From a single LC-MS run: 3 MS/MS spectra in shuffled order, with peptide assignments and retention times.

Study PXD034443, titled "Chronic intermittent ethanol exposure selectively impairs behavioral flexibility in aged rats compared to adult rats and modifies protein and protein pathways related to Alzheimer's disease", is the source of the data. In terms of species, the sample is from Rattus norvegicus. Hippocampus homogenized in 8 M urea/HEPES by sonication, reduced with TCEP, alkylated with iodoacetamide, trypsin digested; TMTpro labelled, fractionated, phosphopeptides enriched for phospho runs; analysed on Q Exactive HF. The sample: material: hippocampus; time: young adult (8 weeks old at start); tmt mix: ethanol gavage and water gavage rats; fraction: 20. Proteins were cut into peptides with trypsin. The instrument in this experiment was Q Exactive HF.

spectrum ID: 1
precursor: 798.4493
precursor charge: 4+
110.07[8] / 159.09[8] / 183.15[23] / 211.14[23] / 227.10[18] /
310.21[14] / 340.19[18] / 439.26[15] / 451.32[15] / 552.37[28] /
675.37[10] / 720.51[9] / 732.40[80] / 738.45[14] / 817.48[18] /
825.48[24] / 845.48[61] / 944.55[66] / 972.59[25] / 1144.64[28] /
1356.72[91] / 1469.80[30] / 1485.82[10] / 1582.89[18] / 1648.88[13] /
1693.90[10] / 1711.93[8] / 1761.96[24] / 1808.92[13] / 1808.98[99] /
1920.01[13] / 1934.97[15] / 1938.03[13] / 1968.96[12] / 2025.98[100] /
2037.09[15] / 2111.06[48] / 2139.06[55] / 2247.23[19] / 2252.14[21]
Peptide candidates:
- [+304.2071]-QQNGIVPIVEPEILPDGDHDLK[+304.2071]R, confident
Explained peaks: 110.07: imm. H, 183.15: int PI-CO, 211.14: int PI, 227.10: int EP, 310.21: int IVP, 340.19: int PEI, 439.26: int PIVE, 675.37: b3, 720.51: y3, 732.40: b4, 817.48: a5, 845.48: b5, 944.55: b6, 972.59: y5, 1144.64: y7, 1356.72: y9, 1469.80: y10, 1582.89: y11, 1711.93: y12, 1808.98: y13, 1920.01: y14-H2O, 1938.03: y14, 2037.09: y15, 2247.23: y17
Eluted at 73.9 min

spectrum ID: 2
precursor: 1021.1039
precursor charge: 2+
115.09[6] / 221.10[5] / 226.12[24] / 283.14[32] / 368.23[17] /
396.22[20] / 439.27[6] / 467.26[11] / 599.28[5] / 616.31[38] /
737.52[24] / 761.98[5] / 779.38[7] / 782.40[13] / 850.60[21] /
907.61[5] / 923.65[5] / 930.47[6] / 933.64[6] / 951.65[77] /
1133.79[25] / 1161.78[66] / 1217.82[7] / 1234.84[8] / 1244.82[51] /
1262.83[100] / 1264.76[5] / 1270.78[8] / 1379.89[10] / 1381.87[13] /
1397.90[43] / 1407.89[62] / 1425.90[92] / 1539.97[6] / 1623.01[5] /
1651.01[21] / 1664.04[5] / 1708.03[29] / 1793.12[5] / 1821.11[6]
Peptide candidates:
- [+304.2071]-K[+304.2071]LTPITYPQGLAM, confident
Explained peaks: 221.10: y2, 226.12: int PQ, 283.14: int PQG, 396.22: int PQGL, 467.26: int PQGLA, 599.28: y6-NH3, 616.31: y6, 737.52: b1, 761.98: b8^2, 779.38: y7, 850.60: b2, 923.65: a3, 933.64: b3-H2O, 951.65: b3, 1133.79: a5, 1161.78: b5, 1234.84: a6, 1244.82: b6-H2O, 1262.83: b6, 1397.90: a7, 1407.89: b7-H2O, 1425.90: b7, 1623.01: a9, 1651.01: b9, 1708.03: b10, 1793.12: a11, 1821.11: b11
Eluted at 83.5 min

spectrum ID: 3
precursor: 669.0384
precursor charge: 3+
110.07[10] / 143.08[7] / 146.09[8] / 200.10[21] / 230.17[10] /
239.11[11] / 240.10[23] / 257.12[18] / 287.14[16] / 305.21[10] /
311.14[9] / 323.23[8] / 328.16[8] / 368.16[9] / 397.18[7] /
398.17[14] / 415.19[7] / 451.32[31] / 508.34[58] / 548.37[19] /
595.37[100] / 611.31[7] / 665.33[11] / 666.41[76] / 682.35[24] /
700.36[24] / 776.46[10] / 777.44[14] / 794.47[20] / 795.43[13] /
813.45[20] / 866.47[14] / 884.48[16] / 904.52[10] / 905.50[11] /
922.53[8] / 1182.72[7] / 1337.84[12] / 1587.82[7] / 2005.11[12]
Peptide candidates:
- QSAQLTALAAQQQASGK[+304.2071], confident
Explained peaks: 143.08: int AA, 200.10: int AQ, 257.12: int QQ, 287.14: b3, 305.21: tag ion, 328.16: int AQQ, 397.18: b4-H2O, 398.17: b4-NH3, 415.19: b4, 451.32: y1, 508.34: y2, 595.37: y3, 611.31: b6-H2O, 666.41: y4, 682.35: b7-H2O, 700.36: b7, 776.46: y5-H2O, 777.44: y5-NH3, 794.47: y5, 813.45: b8, 866.47: b9-H2O, 884.48: b9, 904.52: y6-H2O, 905.50: y6-NH3, 922.53: y6, 2005.11: precursor
Eluted at 46.9 min